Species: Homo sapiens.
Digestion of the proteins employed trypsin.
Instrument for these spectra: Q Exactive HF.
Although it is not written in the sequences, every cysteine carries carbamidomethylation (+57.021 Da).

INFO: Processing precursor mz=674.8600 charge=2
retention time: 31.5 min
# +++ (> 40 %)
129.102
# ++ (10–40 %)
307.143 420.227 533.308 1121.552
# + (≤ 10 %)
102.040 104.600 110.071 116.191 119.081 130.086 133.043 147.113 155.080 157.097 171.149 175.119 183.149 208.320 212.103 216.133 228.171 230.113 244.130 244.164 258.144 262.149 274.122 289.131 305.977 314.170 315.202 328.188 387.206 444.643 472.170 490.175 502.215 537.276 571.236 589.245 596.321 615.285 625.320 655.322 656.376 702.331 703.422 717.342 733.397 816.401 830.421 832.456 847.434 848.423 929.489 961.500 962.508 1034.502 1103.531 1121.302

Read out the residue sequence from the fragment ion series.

Neutral mass 1347.705 Da (precursor m/z 674.8600, 2+).

The y series is read from the C-terminus and starts from water plus a proton (19.018):
y1 147.113: +128.095 = K
y2 307.143: +160.030 = C(+57.02)
y3 420.227: +113.084 = L/I
y4 533.308: +113.081 = L/I
y6 703.422: +170.114 = possibly A + V, or G + L/I
y7 832.456: +129.034 = E
y9 1034.502: +202.046 = possibly D + S
y10 1121.552: +87.050 = S
Gap between the last y ion and the whole peptide (MH+): 227.16 = possibly K + V

b fragments, read from the N-terminus, starting with one proton (1.007):
b2 228.171: +227.164 = possibly K + V
b3 315.202: +87.031 = S
b 717.342: +402.140 = unidentified residues
b 816.401: +99.059 = V
b 929.489: +113.088 = L/I
The gap from the last b ion to the whole peptide (MH+, less water) is 401.21, which corresponds to unidentified residues

From b 717.342, y 703.422 and the neutral mass: 71.04 = A

These steps get as far as [227.164]S[202.046]EAVLLCK, leaving the gaps open. Mass does not tell L from I, so L stands for either.

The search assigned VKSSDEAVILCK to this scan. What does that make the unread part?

Gap 227.164 -> VK (227.163)
Gap 202.046 -> SD (202.059)
Its calculated mass is 1347.707 Da, and the precursor gives 1347.705.

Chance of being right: 0.99
Labelled peaks:
y1 147.113
y2 307.143
y3 420.227
y4 533.308
y6 703.422
y7 832.456
y9 1034.502
y10 1121.552
y11(2+) 625.320
b2 228.171
b3 315.202
b7 717.342
b8 816.401
b9 929.489
y1-18 129.102
y1-17 130.086
y2-18 289.131
y10-18 1103.531
int ILC 387.206
imm C(cam) 133.043